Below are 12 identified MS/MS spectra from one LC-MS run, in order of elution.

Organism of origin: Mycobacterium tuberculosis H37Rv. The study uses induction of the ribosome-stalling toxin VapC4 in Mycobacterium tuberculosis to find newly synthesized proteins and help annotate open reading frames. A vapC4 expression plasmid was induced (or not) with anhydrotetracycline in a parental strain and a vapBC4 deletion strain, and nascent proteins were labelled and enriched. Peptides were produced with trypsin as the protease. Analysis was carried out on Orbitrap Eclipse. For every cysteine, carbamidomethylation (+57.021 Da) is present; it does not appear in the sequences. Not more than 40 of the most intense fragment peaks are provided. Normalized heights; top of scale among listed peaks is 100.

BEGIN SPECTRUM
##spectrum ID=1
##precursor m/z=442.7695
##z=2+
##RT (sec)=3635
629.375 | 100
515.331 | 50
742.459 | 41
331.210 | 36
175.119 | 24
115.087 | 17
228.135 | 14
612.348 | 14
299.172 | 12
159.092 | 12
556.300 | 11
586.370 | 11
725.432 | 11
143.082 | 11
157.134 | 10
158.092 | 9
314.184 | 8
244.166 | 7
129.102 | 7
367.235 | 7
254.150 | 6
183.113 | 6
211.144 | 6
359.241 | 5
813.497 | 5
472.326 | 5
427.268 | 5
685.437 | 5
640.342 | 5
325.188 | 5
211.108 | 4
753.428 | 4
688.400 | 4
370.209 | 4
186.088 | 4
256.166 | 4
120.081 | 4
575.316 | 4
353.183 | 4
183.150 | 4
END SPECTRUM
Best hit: AALNALGVR - 0.99
Labelled peaks: {"175.119": "y1", "331.210": "y3", "515.331": "y5", "629.375": "y6", "742.459": "y7", "813.497": "y8", "143.082": "b2", "256.166": "b3", "370.209": "b4", "158.092": "y1-NH3", "314.184": "y3-NH3", "427.268": "y4-NH3", "612.348": "y6-NH3", "725.432": "y7-NH3", "353.183": "b4-NH3", "115.087": "a2", "186.088": "internal NA", "228.135": "internal LN", "299.172": "internal ALN"}
Probable second peptide in the scan: EAVNLALR [z=2] - y3 359.241, y4 472.326, y5 586.370, y6 685.437

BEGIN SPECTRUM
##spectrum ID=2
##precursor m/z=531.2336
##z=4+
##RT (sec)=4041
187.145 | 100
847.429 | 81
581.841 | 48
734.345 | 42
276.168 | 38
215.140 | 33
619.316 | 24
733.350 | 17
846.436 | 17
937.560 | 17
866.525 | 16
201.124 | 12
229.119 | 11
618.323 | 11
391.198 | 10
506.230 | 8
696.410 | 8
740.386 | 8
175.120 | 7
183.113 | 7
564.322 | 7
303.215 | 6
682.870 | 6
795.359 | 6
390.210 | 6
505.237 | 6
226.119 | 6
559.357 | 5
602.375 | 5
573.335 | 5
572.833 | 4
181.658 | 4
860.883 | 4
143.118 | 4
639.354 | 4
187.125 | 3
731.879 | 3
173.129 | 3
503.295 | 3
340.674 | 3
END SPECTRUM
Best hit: ANDTDDAHWSTIDDFDKR - 0.90
Labelled peaks: {"175.120": "y1", "303.215": "y2", "340.674": "y5++", "795.359": "y6", "860.883": "y14++"}
Probable second peptide in the scan: TLLDIDNTR [z=2] - b2 215.140, y2 276.168, y3 390.210, y4 505.237, y5 618.323, y6 733.350, y7 846.436

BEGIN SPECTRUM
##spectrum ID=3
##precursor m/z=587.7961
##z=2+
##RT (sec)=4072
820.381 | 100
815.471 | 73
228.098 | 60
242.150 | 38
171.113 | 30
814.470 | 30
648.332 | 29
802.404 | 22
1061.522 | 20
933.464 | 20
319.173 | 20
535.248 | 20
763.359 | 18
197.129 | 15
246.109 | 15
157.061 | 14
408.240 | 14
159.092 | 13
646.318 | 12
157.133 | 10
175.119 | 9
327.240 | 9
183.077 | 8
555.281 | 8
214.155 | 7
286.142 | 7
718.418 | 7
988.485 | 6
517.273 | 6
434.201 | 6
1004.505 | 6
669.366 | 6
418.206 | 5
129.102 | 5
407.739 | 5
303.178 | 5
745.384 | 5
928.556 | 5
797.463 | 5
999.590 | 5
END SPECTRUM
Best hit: VSWGVEVGGER - 0.90
Labelled peaks: {"175.119": "y1", "418.206": "y4", "517.273": "y5", "646.318": "y6", "745.384": "y7", "802.404": "y8", "988.485": "y9", "159.092": "imm W"}
Probable second peptide in the scan: LGALGDLTDSGR [z=2] - b2 171.113, b3 242.150, y3 319.173, y4 434.201, y5 535.248, y6 648.332, y7 763.359, y8 820.381, y9 933.464, y10 1004.505, y11 1061.522

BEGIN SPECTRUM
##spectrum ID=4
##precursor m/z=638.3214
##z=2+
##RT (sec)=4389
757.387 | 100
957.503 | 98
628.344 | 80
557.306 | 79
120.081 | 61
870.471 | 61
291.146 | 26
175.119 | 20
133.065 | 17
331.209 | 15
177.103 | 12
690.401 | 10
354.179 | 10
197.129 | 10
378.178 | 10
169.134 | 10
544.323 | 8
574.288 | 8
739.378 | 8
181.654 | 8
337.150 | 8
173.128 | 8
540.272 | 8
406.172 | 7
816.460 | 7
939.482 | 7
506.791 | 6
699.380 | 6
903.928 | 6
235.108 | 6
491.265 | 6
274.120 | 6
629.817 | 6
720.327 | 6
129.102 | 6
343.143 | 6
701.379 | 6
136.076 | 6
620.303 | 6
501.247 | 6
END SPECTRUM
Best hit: GGGFSLEAPEGVR - 0.99
Labelled peaks: {"175.119": "y1", "331.209": "y3", "557.306": "y5", "628.344": "y6", "757.387": "y7", "870.471": "y8", "957.503": "y9", "406.172": "b5", "739.378": "y7-H2O", "501.247": "b6-H2O", "378.178": "a5", "235.108": "internal FS", "120.081": "imm F"}

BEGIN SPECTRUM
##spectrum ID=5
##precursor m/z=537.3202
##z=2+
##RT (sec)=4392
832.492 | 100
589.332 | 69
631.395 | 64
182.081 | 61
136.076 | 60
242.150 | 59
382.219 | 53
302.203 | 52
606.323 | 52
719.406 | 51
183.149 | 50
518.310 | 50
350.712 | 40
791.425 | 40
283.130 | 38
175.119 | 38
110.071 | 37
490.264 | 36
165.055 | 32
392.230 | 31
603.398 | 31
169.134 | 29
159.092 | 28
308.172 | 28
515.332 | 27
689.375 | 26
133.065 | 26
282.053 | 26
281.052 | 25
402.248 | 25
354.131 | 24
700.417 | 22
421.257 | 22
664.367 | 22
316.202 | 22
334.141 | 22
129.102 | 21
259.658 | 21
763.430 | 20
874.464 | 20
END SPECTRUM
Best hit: LQLLSSVASR - 0.90
Labelled peaks: {"175.119": "y1", "606.323": "y6", "719.406": "y7", "832.492": "y8", "242.150": "b2"}

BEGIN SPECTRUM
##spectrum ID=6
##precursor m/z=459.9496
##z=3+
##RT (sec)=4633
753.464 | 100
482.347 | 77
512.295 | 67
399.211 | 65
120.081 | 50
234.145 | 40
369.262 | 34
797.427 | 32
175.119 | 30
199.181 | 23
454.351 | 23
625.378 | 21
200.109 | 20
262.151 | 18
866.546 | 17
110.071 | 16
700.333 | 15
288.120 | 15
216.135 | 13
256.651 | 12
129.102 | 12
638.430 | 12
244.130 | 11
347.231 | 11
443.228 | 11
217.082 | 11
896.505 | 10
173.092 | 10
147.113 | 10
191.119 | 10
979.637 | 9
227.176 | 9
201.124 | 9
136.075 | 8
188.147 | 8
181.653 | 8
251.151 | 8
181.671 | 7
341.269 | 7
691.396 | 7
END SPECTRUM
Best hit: RIVIVGDILHSR - 0.99
Labelled peaks: {"175.119": "y1", "262.151": "y2", "399.211": "y3", "200.109": "y3++", "512.295": "y4", "256.651": "y4++", "625.378": "y5", "797.427": "y7", "896.505": "y8", "369.262": "b3", "482.347": "b4", "638.430": "b6", "753.464": "b7", "866.546": "b8", "979.637": "b9", "341.269": "a3", "454.351": "a4", "199.181": "internal IL-CO", "227.176": "internal IL", "251.151": "internal LH", "110.071": "imm H"}

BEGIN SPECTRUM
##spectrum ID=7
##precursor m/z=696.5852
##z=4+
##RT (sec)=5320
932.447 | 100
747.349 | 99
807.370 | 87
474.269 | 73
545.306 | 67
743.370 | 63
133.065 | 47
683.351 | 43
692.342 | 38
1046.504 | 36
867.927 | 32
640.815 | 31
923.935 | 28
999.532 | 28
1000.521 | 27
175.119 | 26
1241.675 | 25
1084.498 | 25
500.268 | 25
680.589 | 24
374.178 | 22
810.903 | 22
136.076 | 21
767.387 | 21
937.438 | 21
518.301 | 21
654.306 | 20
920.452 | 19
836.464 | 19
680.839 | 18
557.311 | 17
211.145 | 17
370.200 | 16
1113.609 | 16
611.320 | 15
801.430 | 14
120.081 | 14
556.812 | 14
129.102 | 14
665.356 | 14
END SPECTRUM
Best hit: AMKDHAILGNIGHFDNEIDM[Oxidation]AGLER - 0.99
Labelled peaks: {"175.119": "y1", "474.269": "y4", "545.306": "y5", "692.342": "y6", "807.370": "y7", "920.452": "y8", "923.935": "y16++", "654.306": "b6", "767.387": "b7", "810.903": "b15++", "867.927": "b16++", "932.447": "b17++", "1046.504": "b19++", "743.370": "y7-CH4SO", "680.589": "p-CH4SO++++", "120.081": "imm F", "680.839": "p-CH4SO++++ 13C"}

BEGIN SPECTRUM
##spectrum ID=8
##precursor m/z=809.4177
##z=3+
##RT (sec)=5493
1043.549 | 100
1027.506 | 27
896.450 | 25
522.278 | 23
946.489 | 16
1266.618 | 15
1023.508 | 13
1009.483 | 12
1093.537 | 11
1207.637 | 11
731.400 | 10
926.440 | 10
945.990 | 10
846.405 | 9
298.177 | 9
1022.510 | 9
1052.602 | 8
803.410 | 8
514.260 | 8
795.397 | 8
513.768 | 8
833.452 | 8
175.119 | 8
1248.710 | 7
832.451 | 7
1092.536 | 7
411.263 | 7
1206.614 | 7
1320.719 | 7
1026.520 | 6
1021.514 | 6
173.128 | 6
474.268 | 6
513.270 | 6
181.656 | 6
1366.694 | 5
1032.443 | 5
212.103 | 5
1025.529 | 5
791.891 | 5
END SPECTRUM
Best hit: TVEGSHALMTIGSVPNTSGLGLER - 0.90
Labelled peaks: {"175.119": "y1", "474.268": "y4", "731.400": "y7", "832.451": "y8", "946.489": "y9", "1043.549": "y10", "522.278": "y10++", "795.397": "b8", "926.440": "b9", "1025.529": "y10-H2O", "1026.520": "y10-NH3", "513.270": "y10-H2O++", "513.768": "y10-NH3++", "1009.483": "b10-H2O", "1266.618": "b13-H2O", "173.128": "a2", "803.410": "p-H2O+++", "212.103": "internal PN", "833.452": "y8 13C"}

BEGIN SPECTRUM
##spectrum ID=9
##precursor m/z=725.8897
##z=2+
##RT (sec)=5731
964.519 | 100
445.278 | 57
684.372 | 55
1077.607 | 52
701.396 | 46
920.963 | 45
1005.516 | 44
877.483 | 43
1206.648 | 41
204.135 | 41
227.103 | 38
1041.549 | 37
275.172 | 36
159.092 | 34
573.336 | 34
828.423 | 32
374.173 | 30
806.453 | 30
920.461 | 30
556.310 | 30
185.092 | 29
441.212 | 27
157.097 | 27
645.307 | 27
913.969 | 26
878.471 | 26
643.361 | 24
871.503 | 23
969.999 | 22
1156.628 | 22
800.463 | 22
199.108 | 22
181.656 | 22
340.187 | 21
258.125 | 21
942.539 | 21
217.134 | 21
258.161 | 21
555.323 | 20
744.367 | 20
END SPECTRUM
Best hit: FPELSAYQIINR - 0.90
Labelled peaks: {"806.453": "y6", "877.483": "y7", "964.519": "y8", "1077.607": "y9", "1206.648": "y10", "374.173": "b3", "217.134": "a2", "340.187": "internal PEL"}
Probable second peptide in the scan: AGASTAWVPSPTAATLHALHYHQVDVAAVQQGLAGK [z=5] - y2 204.135, y3 275.172, y5 445.278, y6 573.336, y7 701.396, b8 744.367, y8 800.463, y9 871.503, y10 942.539, y12 1156.628

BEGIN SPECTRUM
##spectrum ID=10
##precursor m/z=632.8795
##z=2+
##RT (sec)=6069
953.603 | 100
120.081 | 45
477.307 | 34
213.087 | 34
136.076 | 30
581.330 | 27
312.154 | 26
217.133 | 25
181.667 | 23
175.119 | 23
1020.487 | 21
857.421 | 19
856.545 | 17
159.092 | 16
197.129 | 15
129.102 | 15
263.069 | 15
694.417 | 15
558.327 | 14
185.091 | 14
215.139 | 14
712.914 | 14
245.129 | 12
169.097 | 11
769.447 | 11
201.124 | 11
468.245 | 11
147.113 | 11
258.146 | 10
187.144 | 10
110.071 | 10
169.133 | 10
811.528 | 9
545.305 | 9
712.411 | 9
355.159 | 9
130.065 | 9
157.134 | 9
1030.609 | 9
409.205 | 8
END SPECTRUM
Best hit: DPVPAADLLILK - 0.90
Labelled peaks: {"147.113": "y1", "856.545": "y8", "953.603": "y9", "477.307": "y9++", "213.087": "b2", "312.154": "b3", "409.205": "b4", "129.102": "y1-H2O", "185.091": "a2", "355.159": "internal PAAD", "468.245": "internal PAADL", "581.330": "internal PAADLL"}

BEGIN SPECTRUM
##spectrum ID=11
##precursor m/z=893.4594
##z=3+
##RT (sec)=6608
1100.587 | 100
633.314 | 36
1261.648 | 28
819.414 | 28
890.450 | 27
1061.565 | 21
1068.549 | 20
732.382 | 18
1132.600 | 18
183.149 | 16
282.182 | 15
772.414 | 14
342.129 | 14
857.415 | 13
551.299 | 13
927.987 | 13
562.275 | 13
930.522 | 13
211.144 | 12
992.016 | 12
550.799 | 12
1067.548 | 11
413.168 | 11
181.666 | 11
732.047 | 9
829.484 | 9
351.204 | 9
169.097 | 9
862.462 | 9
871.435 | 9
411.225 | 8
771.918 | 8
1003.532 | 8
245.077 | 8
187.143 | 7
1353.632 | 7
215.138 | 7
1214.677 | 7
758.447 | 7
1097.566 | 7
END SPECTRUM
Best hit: TLATGIYAAGDCTGLLPLASVAAMQGR - 0.90
Labelled peaks: {"562.275": "y5", "633.314": "y6", "732.382": "y7", "819.414": "y8", "890.450": "y9", "1003.532": "y10", "1100.587": "y11", "550.799": "y11++", "215.138": "b2", "862.462": "b9", "871.435": "y17-H2O++", "187.143": "a2", "183.149": "internal LP-CO", "211.144": "internal LP", "282.182": "internal PLA", "551.299": "y11++ 13C"}
Probable second peptide in the scan: DEPAIEAMTAEIQAAVK [z=2] - b2 245.077, b3 342.129, b4 413.168, y9 930.522, y10 1061.565, y11 1132.600, y12 1261.648

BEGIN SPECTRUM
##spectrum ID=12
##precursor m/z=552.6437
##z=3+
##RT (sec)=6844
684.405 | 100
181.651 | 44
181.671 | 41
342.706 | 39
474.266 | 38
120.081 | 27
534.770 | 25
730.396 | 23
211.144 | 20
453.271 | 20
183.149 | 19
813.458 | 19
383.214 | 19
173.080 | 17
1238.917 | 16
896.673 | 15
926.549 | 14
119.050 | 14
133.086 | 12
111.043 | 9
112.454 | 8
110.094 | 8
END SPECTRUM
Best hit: FGFPAPLLEPLAVER - 0.90
Labelled peaks: {"474.266": "y4", "684.405": "y6", "342.706": "y6++", "813.458": "y7", "926.549": "y8", "730.396": "b7", "183.149": "internal PL-CO", "211.144": "internal PL", "453.271": "internal PLLE", "120.081": "imm F"}